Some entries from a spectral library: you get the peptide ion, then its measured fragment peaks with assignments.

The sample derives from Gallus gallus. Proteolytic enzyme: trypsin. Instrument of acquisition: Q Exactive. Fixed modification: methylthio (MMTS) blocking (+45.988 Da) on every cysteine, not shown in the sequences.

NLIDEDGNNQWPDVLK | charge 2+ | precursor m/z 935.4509
104.053 138
110.072 122
120.081 111
129.099 197
130.081 119
136.075 77
147.113 199 y1
149.074 111
155.111 100
175.119 88
183.121 192
185.139 140
200.139 999 a2
204.135 73
213.129 279
228.134 731 b2
260.178 264
312.156 168 internal-PDV
341.216 310 b3
359.245 119
425.240 80 internal-PDVL
568.221 117
571.346 916 y5
585.287 145 b5
728.352 85
747.846 107
757.427 227 y6
765.346 136 y13(2+)
771.851 551
806.327 92
975.473 150
1035.490 187
1081.430 125
1170.592 162 y10
1221.578 73
1285.617 188 y11
1414.646 100 y12
1529.681 349 y13
1611.631 110
1642.741 108
Est. probability: 99%